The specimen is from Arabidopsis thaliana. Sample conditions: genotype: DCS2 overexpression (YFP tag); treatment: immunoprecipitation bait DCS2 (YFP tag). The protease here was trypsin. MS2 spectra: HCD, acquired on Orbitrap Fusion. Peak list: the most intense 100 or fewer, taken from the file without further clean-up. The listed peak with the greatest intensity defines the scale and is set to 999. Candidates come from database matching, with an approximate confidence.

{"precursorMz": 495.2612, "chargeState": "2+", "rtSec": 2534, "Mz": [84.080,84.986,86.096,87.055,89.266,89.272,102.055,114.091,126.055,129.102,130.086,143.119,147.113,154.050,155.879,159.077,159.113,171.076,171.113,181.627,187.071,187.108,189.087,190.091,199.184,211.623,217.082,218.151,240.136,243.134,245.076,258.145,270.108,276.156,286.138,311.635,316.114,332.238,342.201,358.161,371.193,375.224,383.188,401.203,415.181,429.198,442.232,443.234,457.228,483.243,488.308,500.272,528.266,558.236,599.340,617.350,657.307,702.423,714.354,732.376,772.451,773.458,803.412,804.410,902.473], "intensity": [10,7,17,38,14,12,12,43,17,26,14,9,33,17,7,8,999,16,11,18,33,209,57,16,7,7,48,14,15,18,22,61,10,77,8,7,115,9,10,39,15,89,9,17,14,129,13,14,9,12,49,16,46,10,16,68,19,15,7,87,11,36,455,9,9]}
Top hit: SVADELVEK
ID confidence: 99%
Elemental formula: C42H72N10O17
Calculated mass: 988.5077 Da
Precursor error: +0.2 ppm
Matched intensity: 83%
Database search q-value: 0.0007
Observed mass: 988.508 Da
Order not shown by the fragments: S1-V2
Explained peaks: 84.080 = Imm-K-NH3, 86.096 = Imm-L/I, 102.055 = Imm-E, 129.102 = y1-H2O, 130.086 = y1-NH3, 143.119 = internal VA-CO, 147.113 = y1, 159.077 = internal AD-CO, 159.113 = a2, 171.113 = internal VA, 187.071 = internal AD, 187.108 = b2, 217.082 = internal DE-CO, 240.136 = b3-H2O, 243.134 = internal EL, 245.076 = internal DE, 258.145 = b3, 276.156 = y2, 286.138 = internal VAD, 316.114 = internal ADE, 342.201 = internal ELV, 358.161 = internal DEL, 375.224 = y3, 415.181 = internal VADE, 429.198 = internal ADEL, 443.234 = y8-NH3^2+, 457.228 = internal DELV, 488.308 = y4, 599.340 = y5-H2O, 617.350 = y5, 732.376 = y6, 803.412 = y7, 804.410 = y7 isotope